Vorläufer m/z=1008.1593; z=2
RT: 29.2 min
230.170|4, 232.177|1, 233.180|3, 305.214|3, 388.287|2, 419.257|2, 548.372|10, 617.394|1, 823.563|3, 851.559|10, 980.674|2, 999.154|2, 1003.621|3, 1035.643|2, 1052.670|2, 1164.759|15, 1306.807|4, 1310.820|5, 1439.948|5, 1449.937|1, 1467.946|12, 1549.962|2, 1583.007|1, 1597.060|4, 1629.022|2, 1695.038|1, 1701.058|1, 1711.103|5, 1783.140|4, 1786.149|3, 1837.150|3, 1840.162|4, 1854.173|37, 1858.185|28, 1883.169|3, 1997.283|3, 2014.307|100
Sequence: [+304.2071]-K[+304.2071]NSPK[+304.2071]PK[+304.2071]
P(correct): 80%
Close rivals: none found
Ion assignments:
230.170|4 "?", 232.177|1 "?", 233.180|3 "?", 305.214|3 "cleaved tag", 388.287|2 "?", 419.257|2 "?", 548.372|10 "y2", 617.394|1 "?", 823.563|3 "a2", 851.559|10 "b2", 980.674|2 "y3", 999.154|2 "prec-H2O++", 1003.621|3 "?", 1035.643|2 "b4", 1052.670|2 "?", 1164.759|15 "y5", 1306.807|4 "?", 1310.820|5 "?", 1439.948|5 "a5", 1449.937|1 "b5-H2O", 1467.946|12 "b5", 1549.962|2 "?", 1583.007|1 "?", 1597.060|4 "?", 1629.022|2 "?", 1695.038|1 "?", 1701.058|1 "?", 1711.103|5 "?", 1783.140|4 "?", 1786.149|3 "?", 1837.150|3 "?", 1840.162|4 "?", 1854.173|37 "?", 1858.185|28 "?", 1883.169|3 "?", 1997.283|3 "?", 2014.307|100 "?"

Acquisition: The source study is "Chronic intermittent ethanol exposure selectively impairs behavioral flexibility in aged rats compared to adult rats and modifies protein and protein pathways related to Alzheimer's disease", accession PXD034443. Biological source: Rattus norvegicus. Experimental condition: material: hippocampus; time: aged (70 weeks old at start); tmt mix: ethanol gavage and water gavage rats; fraction: 24. Proteolysis: trypsin. Data acquired on Q Exactive HF.